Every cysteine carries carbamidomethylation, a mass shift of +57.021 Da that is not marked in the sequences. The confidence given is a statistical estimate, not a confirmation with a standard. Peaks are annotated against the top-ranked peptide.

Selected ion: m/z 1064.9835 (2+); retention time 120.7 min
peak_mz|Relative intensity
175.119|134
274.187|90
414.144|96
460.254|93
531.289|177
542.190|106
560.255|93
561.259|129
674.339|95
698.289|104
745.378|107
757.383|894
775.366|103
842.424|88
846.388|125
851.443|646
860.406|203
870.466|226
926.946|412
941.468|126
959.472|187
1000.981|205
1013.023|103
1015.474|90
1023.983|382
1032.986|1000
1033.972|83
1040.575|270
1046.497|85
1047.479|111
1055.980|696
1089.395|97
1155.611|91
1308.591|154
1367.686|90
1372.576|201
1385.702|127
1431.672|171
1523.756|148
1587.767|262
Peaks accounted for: 175.12 [y1 +R], 274.19 [y2 +V], 460.25 [y4 +GE], 531.29 [y5 +A], 757.38 [y7 +PE], 870.47 [y8 +L], 1040.58 [y10 +GL], 1431.67 [y13 +M(ox)ED], 1587.77 [y15 +GV], 926.95 [y17²⁺ +HQ], 414.14 [b3 +EM(ox)H], 698.29 [b6 +QGV], 1089.40 [b9 +M(ox)ED], 1372.58 [b12 +GLL], 1367.69 [y13-CH4SO], 1308.59 [b12-CH4SO], 1032.99 [parent-CH4SO²⁺], 1055.98 [parent-H2O²⁺]
Proposed peptides:
1. EM(ox)HQGVM(ox)EDGLLPEAGEVR - 99%
PTMs: oxidation on M2 and oxidation on M7 | Error: -1.9 ppm | Intensity explained: 60% | Bonds covered: 11 of 18 | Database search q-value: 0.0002 | Precursor neutral mass: 2127.952 Da | Stretches of unproven order: E1-M2, G5-V6, M7-D9, G10-L11, P13-E14, G16-E17

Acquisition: Digestion protease: trypsin. MS2 spectra: HCD, acquired on Q Exactive.